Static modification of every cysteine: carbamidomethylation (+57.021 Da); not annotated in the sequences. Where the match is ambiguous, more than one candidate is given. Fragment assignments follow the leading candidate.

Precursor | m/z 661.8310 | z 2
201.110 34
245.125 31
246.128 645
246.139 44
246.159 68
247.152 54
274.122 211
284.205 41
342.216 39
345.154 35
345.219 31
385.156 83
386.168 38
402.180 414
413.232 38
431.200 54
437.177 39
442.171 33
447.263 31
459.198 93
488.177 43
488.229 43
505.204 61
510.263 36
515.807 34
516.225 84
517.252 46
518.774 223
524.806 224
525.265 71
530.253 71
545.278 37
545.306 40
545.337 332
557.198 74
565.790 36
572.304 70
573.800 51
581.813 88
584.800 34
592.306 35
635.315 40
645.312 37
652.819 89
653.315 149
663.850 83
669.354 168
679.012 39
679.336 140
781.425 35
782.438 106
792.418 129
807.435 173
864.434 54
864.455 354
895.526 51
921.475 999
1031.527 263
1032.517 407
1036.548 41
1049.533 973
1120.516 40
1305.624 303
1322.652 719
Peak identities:
246.159	y2
345.219	y3
545.337	y5
807.435	y7
864.455	y8
921.475	y9
1049.533	y10
525.265	y10++
581.813	y11++
274.122	b2
402.180	b3
459.198	b4
516.225	b5
1031.527	y10-H2O
1032.517	y10-NH3
385.156	b3-NH3
442.171	b4-NH3
246.128	a2
488.229	a5
652.819	p-H2O++
653.315	p-NH3++
1322.652	p
Putative IDs:
1. CIQGGFDSLVAR	firm
Modifications: only the fixed ones; Formula: C56H91N17O18S; Monoisotopic mass: 1321.6449 Da; Source protein: Uncharacterized protein (Amuc_0362, B2UMZ5); Residues: 20-31; Taxon: Akkermansia muciniphila; Cleavage: one end was not made by the enzyme

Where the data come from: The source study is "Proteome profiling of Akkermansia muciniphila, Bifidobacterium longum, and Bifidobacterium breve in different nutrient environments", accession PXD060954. Source species: Akkermansia muciniphila ATCC BAA-835. Sample conditions: strain: ATCC BAA-835; treatment: monoculture; medium: BHI base medium; material: cell pellet; time: 24 h. Enzyme used for proteolysis: trypsin. Analysis was carried out on timsTOF Pro.